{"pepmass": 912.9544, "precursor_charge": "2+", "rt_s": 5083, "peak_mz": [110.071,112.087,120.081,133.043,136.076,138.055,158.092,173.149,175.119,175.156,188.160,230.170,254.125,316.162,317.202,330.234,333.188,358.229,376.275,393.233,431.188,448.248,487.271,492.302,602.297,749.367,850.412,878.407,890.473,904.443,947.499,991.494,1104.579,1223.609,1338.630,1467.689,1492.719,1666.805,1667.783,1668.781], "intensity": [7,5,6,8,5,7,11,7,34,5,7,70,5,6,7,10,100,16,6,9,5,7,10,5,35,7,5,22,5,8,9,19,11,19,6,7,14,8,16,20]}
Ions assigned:
mz,ion
333.19,y3
230.17,intact tag
602.30,b3
175.12,y1
878.41,b5
1223.61,y10
991.49,b6
358.23,b1
1492.72,b10
1104.58,b7
158.09,y1-NH3
487.27,b2
330.23,a1
947.50,y8
904.44,parent-NH3 2+
133.04,imm C(cam)
749.37,b4
1467.69,y12
120.08,imm F
1338.63,y11
316.16,y3-NH3
431.19,y4-NH3
112.09,imm R-NH3
850.41,a5
First choice: [+229.1629]-QEDFELLC[+57.0215]LDGTR
Confidence: secure
PTMs: a TMT 6/10/11-plex tag on the N-terminus and carbamidomethylation on C8; Chemical formula: C75[13C]4H126N19[15N]O27S; Calculated monoisotopic mass: 1823.8927 Da; Mass error: +0.9 ppm; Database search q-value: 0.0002

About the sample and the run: Derived from Canis lupus. Sample details: material: serum. Digested with trypsin. Measured on Q Exactive.